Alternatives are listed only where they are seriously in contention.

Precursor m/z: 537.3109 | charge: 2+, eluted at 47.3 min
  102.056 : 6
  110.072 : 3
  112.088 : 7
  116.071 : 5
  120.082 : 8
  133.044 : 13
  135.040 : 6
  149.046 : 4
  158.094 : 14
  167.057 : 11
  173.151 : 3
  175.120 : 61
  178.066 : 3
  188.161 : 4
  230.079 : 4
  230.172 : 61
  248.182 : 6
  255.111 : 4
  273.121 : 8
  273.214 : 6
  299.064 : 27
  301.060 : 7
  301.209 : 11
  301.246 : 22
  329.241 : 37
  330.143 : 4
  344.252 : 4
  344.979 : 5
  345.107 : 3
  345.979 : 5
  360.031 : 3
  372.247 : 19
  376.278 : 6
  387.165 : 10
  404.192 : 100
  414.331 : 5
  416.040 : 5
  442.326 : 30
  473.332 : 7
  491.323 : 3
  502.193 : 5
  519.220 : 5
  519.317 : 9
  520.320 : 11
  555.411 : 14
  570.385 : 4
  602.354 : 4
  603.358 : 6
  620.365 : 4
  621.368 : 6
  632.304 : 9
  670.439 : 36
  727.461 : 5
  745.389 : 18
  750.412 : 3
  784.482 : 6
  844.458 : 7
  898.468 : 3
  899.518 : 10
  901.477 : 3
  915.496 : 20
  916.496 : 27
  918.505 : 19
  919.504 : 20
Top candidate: (tmt)-VILDGGDR - very strong
Formula: C43[13C]4H81N12[15N]O15
Error: -0.7 ppm
Explained intensity: 59%
Bonds covered: 7 of 7
Observed mass: 1072.607 Da
Annotation:
112.088 immonium R-NH3
158.094 y1-NH3
175.120 y1
230.079 internal DGG
230.172 cleaved tag
273.121 y2-NH3
301.246 a1
329.241 b1
330.143 y3-NH3
345.107 internal DGGD
387.165 y4-NH3
404.192 y4
414.331 a2
442.326 b2
502.193 y5-NH3
519.220 y5
555.411 b3
632.304 y6
670.439 b4
727.461 b5
745.389 y7
784.482 b6
899.518 b7

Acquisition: Species in the dataset: Homo sapiens and Rattus norvegicus. The protease here was trypsin. For these measurements the instrument was Orbitrap Fusion Lumos and fragmentation was done by HCD.